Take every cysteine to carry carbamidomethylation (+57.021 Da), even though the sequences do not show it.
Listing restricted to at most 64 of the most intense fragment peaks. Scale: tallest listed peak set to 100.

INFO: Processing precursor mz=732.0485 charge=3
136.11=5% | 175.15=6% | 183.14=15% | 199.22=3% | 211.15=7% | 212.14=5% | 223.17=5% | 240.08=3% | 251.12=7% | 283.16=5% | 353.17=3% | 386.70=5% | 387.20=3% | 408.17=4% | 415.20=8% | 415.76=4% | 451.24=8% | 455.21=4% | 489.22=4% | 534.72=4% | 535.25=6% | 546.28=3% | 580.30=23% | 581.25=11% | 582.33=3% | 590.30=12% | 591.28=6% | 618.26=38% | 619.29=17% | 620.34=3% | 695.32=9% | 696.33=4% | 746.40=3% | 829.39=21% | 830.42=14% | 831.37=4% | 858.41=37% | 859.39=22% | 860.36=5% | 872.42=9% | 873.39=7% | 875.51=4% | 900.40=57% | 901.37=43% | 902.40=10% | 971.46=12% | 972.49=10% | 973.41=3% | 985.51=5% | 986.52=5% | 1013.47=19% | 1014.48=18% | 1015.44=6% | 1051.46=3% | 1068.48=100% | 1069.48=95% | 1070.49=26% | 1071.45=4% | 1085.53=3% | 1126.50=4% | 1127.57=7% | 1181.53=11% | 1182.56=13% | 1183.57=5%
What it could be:
#1 HIFGYPGGAILPIYDELYR (confident)
Modified residues: none; Molecular formula: C106H152N24O27; Theoretical neutral mass: 2193.1259 Da; Intensity explained: 62%; Cleavages seen: 14 of 18; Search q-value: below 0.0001; Protein match: Acetolactate synthase (Tery_2843, Q110Q7); Organism: Trichodesmium erythraeum
Matched peaks: imm(Y) = 136.11, y1 = 175.15, a2 = 223.17, b2 = 251.12, b7++ = 386.70, b8++ = 415.20, y3 = 451.24, b4 = 455.21, y8++ = 534.72, y4 = 580.30, y4 isotope = 581.25, a5 = 590.30, b5 = 618.26, b5 isotope = 619.29, y5 = 695.32, y5 isotope = 696.33, b8 = 829.39, b8 isotope = 830.42, y6 = 858.41, y6 isotope = 859.39, b16++ = 872.42, b9 = 900.40, b9 isotope = 901.37, y7 = 971.46, b10 = 1013.47, y8-NH3 = 1051.46, y8 = 1068.48, b11 = 1126.50, y9 = 1181.53

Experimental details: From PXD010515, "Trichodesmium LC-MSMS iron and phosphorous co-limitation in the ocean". The sample was taken from Trichodesmium erythraeum IMS101. The sample: strain: IMS101. Digestion was done with trypsin. What were the spectra measured on? Orbitrap Fusion. Fragment masses are of low resolution, good to about 0.5 m/z.